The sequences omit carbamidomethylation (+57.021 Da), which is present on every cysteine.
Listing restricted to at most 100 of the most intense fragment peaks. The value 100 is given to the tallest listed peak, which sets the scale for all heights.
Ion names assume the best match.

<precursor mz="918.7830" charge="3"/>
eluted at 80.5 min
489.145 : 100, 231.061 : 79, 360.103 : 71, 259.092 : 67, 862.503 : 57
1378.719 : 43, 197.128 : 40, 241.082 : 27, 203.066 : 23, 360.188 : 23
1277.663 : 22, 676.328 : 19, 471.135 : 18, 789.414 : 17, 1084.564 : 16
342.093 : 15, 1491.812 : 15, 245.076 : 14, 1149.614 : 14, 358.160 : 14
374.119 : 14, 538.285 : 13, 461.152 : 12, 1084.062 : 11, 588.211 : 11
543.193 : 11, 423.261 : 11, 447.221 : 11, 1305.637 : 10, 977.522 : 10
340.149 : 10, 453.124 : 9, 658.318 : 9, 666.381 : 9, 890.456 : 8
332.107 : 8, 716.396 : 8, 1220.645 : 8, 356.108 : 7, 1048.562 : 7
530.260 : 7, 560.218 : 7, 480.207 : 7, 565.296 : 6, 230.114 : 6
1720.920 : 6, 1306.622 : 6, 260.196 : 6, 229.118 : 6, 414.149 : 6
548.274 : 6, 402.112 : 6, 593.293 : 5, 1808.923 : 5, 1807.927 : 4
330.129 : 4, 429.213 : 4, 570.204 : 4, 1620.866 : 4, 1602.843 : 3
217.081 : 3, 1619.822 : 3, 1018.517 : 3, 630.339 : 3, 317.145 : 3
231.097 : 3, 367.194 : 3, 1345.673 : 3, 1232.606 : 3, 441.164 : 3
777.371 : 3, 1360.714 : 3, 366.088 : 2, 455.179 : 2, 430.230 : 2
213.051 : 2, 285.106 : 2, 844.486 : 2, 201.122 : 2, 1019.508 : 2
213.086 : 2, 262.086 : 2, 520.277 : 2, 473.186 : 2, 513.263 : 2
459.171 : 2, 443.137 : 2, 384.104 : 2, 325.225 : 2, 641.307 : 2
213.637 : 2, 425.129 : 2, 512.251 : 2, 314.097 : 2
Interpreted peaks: b4 = 489.145, b2 = 231.061, b3 = 360.103, EE internal = 259.092, y7 = 862.503, y13 = 1378.719, VP internal = 197.128, EE-H2O internal = 241.082, a2 = 203.066, PVY internal = 360.188, y12 = 1277.663, PVYSTQ internal = 676.328, b4-H2O = 471.135, y20^2 isotope = 1084.564, b3-H2O = 342.093, y14 = 1491.812, DE internal = 245.076, y10 = 1149.614, EEV internal = 358.160, DEE internal = 374.119, y4 = 538.285, a4 = 461.152, y20^2 = 1084.062, b5 = 588.211, y3 = 423.261, PVYS internal = 447.221, y8 = 977.522, EEV-H2O internal = 340.149, y5 = 666.381, a3 = 332.107, PVKDYL internal = 716.396, y11 = 1220.645, DEE-H2O internal = 356.108, y9 = 1048.562, a5 = 560.218, YSTQ internal = 480.207, TQ internal = 230.114, y16 = 1720.920, y2 = 260.196, EV internal = 229.118, PVYST internal = 548.274, y17 isotope = 1808.923, y17 = 1807.927, b5-H2O = 570.204, y15-NH3 = 1602.843, DE-CO internal = 217.081, y12-H2O^2 = 630.339, STQ internal = 317.145, EE-CO internal = 231.097, y13-H2O = 1360.714, STQI internal = 430.230, b2-H2O = 213.051, y7-H2O = 844.486, EV-CO internal = 201.122, DP internal = 213.086, y4-H2O = 520.277, DEEV internal = 473.186, PVK internal = 325.225
Top hit: DDEEVPVYSTQITGATADPVKDYLK
Confidence in the match: very strong, 99%
PTMs: none; Elemental formula: C121H188N28O45; Monoisotopic mass: 2753.3283 Da; Precursor mass error: -0.4 ppm; Explained intensity: 85%; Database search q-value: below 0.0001; Measured neutral mass: 2753.327 Da; Order taken from the database: P6-Y8, T10-Q11, P19-V20, L24-K25

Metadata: Derived from Microbacterium sp. Digestion enzyme: trypsin. MS used: Q Exactive HF.